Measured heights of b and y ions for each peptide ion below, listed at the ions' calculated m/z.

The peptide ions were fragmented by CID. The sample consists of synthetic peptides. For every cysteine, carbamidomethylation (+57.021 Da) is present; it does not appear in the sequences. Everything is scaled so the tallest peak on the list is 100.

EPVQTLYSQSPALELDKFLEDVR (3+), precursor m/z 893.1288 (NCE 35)
m/z: 274.187 Int.: 9 <y2>; m/z: 631.341 Int.: 2 <y5>; m/z: 632.333 Int.: 40 <y10^2>
m/z: 668.361 Int.: 3 <b6>; m/z: 772.920 Int.: 14 <y13^2>; m/z: 816.436 Int.: 16 <y14^2>
m/z: 880.465 Int.: 5 <y15^2>; m/z: 906.504 Int.: 3 <y7>; m/z: 923.981 Int.: 53 <y16^2>
m/z: 1005.513 Int.: 100 <y17^2>; m/z: 1062.055 Int.: 41 <y18^2>; m/z: 1112.578 Int.: 81 <y19^2>
m/z: 1134.615 Int.: 2 <y9>; m/z: 1176.608 Int.: 12 <y20^2>; m/z: 1202.600 Int.: 17 <b21^2>
m/z: 1226.142 Int.: 5 <y21^2>

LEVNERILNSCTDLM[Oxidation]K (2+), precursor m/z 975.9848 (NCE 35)
m/z: 294.148 Int.: 4 <y2>; m/z: 407.232 Int.: 21 <y3>; m/z: 522.259 Int.: 3 <y4>
m/z: 541.304 Int.: 2 <b9^2>; m/z: 584.820 Int.: 2 <b10^2>; m/z: 585.288 Int.: 3 <b5>
m/z: 605.794 Int.: 2 <y10^2>; m/z: 623.307 Int.: 4 <y5>; m/z: 683.844 Int.: 6 <y11^2>
m/z: 715.359 Int.: 3 <b12^2>; m/z: 741.389 Int.: 17 <b6>; m/z: 748.366 Int.: 2 <y12^2>
m/z: 772.872 Int.: 8 <b13^2>; m/z: 783.338 Int.: 8 <y6>; m/z: 805.387 Int.: 7 <y13^2>
m/z: 829.414 Int.: 7 <b14^2>; m/z: 854.473 Int.: 74 <b7>; m/z: 870.370 Int.: 23 <y7>
m/z: 902.932 Int.: 13 <b15^2>; m/z: 919.443 Int.: 11 <y15^2>; m/z: 967.557 Int.: 74 <b8>
m/z: 984.412 Int.: 11 <y8>; m/z: 1081.600 Int.: 41 <b9>; m/z: 1097.497 Int.: 11 <y9>
m/z: 1168.632 Int.: 21 <b10>; m/z: 1210.581 Int.: 8 <y10>; m/z: 1328.663 Int.: 14 <b11>
m/z: 1366.682 Int.: 8 <y11>; m/z: 1429.710 Int.: 14 <b12>; m/z: 1495.724 Int.: 2 <y12>
m/z: 1544.737 Int.: 100 <b13>; m/z: 1609.767 Int.: 1 <y13>; m/z: 1657.821 Int.: 45 <b14>
m/z: 1804.857 Int.: 8 <b15>

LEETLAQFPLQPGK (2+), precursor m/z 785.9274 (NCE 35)
m/z: 243.134 Int.: 9 <b2>; m/z: 301.187 Int.: 54 <y3>; m/z: 372.177 Int.: 3 <b3>
m/z: 429.246 Int.: 5 <y4>; m/z: 457.758 Int.: 1 <y8^2>; m/z: 473.224 Int.: 5 <b4>
m/z: 542.330 Int.: 3 <y5>; m/z: 586.308 Int.: 14 <b5>; m/z: 639.382 Int.: 53 <y6>
m/z: 657.345 Int.: 13 <b6>; m/z: 664.864 Int.: 8 <y12^2>; m/z: 729.385 Int.: 5 <y13^2>
m/z: 914.509 Int.: 31 <y8>; m/z: 932.472 Int.: 26 <b8>; m/z: 985.547 Int.: 40 <y9>
m/z: 1098.631 Int.: 6 <y10>; m/z: 1142.609 Int.: 13 <b10>; m/z: 1199.678 Int.: 5 <y11>
m/z: 1270.668 Int.: 100 <b11>; m/z: 1328.721 Int.: 3 <y12>; m/z: 1424.742 Int.: 4 <b13>

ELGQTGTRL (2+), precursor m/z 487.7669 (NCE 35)
m/z: 243.134 Int.: 16 <b2>; m/z: 288.203 Int.: 28 <y2>; m/z: 300.155 Int.: 8 <b3>
m/z: 338.193 Int.: 8 <y6^2>; m/z: 366.704 Int.: 12 <y7^2>; m/z: 389.251 Int.: 16 <y3>
m/z: 422.220 Int.: 44 <b8^2>; m/z: 423.246 Int.: 8 <y8^2>; m/z: 428.214 Int.: 12 <b4>
m/z: 446.272 Int.: 96 <y4>; m/z: 529.262 Int.: 16 <b5>; m/z: 547.320 Int.: 100 <y5>
m/z: 675.378 Int.: 8 <y6>; m/z: 732.400 Int.: 48 <y7>

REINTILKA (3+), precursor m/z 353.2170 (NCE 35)
m/z: 307.666 Int.: 13 <b5^2>; m/z: 330.208 Int.: 7 <y6^2>; m/z: 331.234 Int.: 100 <y3>
m/z: 364.208 Int.: 47 <b6^2>; m/z: 399.235 Int.: 7 <b3>; m/z: 444.318 Int.: 13 <y4>
m/z: 484.798 Int.: 7 <b8^2>; m/z: 513.278 Int.: 13 <b4>; m/z: 614.326 Int.: 13 <b5>

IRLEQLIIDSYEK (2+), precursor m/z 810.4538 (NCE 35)
m/z: 270.192 Int.: 1 <b2>; m/z: 276.155 Int.: 5 <y2>; m/z: 433.777 Int.: 2 <b7^2>
m/z: 439.219 Int.: 6 <y3>; m/z: 512.319 Int.: 9 <b4>; m/z: 526.251 Int.: 61 <y4>
m/z: 591.348 Int.: 2 <b10^2>; m/z: 619.319 Int.: 2 <y10^2>; m/z: 640.378 Int.: 5 <b5>
m/z: 641.278 Int.: 24 <y5>; m/z: 737.401 Int.: 3 <b12^2>; m/z: 753.462 Int.: 15 <b6>
m/z: 754.362 Int.: 27 <y6>; m/z: 866.546 Int.: 40 <b7>; m/z: 867.446 Int.: 18 <y7>
m/z: 979.630 Int.: 30 <b8>; m/z: 980.530 Int.: 16 <y8>; m/z: 1094.657 Int.: 100 <b9>
m/z: 1108.589 Int.: 8 <y9>; m/z: 1181.689 Int.: 12 <b10>; m/z: 1237.631 Int.: 2 <y10>
m/z: 1344.752 Int.: 15 <b11>; m/z: 1350.715 Int.: 5 <y11>; m/z: 1473.795 Int.: 27 <b12>

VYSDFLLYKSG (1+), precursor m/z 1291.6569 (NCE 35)
m/z: 454.230 Int.: 4 <y4>; m/z: 567.314 Int.: 10 <y5>; m/z: 612.266 Int.: 3 <b5>
m/z: 680.398 Int.: 14 <y6>; m/z: 725.350 Int.: 19 <b6>; m/z: 827.466 Int.: 15 <y7>
m/z: 838.435 Int.: 47 <b7>; m/z: 942.493 Int.: 2 <y8>; m/z: 1001.498 Int.: 63 <b8>
m/z: 1029.525 Int.: 8 <y9>; m/z: 1129.593 Int.: 10 <b9>; m/z: 1192.589 Int.: 2 <y10>
m/z: 1216.625 Int.: 100 <b10>

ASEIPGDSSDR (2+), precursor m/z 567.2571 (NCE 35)
m/z: 288.119 Int.: 17 <b3>; m/z: 367.159 Int.: 4 <y7^2>; m/z: 401.203 Int.: 36 <b4>
m/z: 423.701 Int.: 3 <y8^2>; m/z: 464.210 Int.: 2 <y4>; m/z: 488.223 Int.: 2 <y9^2>
m/z: 498.256 Int.: 1 <b5>; m/z: 555.277 Int.: 1 <b6>; m/z: 636.258 Int.: 2 <y6>
m/z: 670.304 Int.: 1 <b7>; m/z: 733.311 Int.: 100 <y7>; m/z: 846.395 Int.: 3 <y8>

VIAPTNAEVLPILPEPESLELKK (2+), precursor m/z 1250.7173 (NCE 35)
m/z: 596.340 Int.: 2 <b6>; m/z: 667.377 Int.: 2 <b7>; m/z: 717.451 Int.: 2 <y6>
m/z: 796.420 Int.: 7 <b8>; m/z: 895.488 Int.: 13 <b9>; m/z: 943.546 Int.: 11 <y8>
m/z: 1008.572 Int.: 13 <b10>; m/z: 1010.072 Int.: 7 <y18^2>; m/z: 1072.589 Int.: 1 <y9>
m/z: 1105.625 Int.: 3 <b11>; m/z: 1109.122 Int.: 23 <y20^2>; m/z: 1144.641 Int.: 12 <y21^2>
m/z: 1169.641 Int.: 42 <y10>; m/z: 1201.183 Int.: 1 <y22^2>; m/z: 1218.709 Int.: 8 <b12>
m/z: 1282.725 Int.: 17 <y11>; m/z: 1331.793 Int.: 5 <b13>; m/z: 1395.809 Int.: 2 <y12>
m/z: 1492.862 Int.: 100 <y13>; m/z: 1605.946 Int.: 25 <y14>; m/z: 1705.015 Int.: 7 <y15>
m/z: 1834.057 Int.: 4 <y16>; m/z: 1905.094 Int.: 2 <y17>